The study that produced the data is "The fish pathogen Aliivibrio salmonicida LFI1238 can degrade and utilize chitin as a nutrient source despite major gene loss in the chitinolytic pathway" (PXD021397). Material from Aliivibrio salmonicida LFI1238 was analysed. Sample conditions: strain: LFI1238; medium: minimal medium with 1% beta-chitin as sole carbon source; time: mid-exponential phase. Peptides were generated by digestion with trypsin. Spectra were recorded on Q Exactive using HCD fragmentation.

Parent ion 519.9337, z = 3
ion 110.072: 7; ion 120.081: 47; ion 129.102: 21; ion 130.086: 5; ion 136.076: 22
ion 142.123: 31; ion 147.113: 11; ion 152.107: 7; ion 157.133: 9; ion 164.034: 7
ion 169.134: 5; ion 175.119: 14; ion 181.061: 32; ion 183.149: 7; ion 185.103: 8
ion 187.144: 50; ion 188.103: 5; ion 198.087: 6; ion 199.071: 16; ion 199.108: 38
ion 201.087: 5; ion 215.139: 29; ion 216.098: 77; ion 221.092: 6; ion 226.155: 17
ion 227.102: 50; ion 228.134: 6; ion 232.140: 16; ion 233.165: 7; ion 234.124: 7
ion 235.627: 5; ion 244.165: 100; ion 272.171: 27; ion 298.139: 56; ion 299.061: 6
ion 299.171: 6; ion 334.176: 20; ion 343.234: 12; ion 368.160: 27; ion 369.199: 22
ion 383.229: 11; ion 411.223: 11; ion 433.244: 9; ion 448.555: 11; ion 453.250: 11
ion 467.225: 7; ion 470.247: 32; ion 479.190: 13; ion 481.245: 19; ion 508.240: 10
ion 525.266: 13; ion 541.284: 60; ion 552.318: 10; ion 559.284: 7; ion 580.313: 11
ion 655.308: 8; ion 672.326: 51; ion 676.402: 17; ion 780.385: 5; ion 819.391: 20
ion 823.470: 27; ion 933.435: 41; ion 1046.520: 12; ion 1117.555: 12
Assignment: ITPEAINFMATHGR
Probability correct: 0.99
Mods: none
Theoretical neutral mass: 1556.7769 Da
Explained intensity: 42%
Bonds covered: 11 of 13
Protein's organism: Aliivibrio salmonicida
Precursor neutral mass: 1556.779 Da
Residues whose order the peaks leave open: I1-T2, P3-E4
What each peak is: Imm-H = 110.072, Imm-F = 120.081, y1 = 175.119, y3^2 = 185.103, a2 = 187.144, b2 = 215.139, y2 = 232.140, y4^2 = 235.627, internal PEA = 298.139, internal AIN = 299.171, y3 = 369.199, internal PEAI = 411.223, y12^3 = 448.555, y8^2 = 467.225, y4 = 470.247, internal PEAIN = 525.266, y5 = 541.284, y10^2 = 559.284, y6 = 672.326, y7 = 819.391, y8 = 933.435, y9 = 1046.520, y10 = 1117.555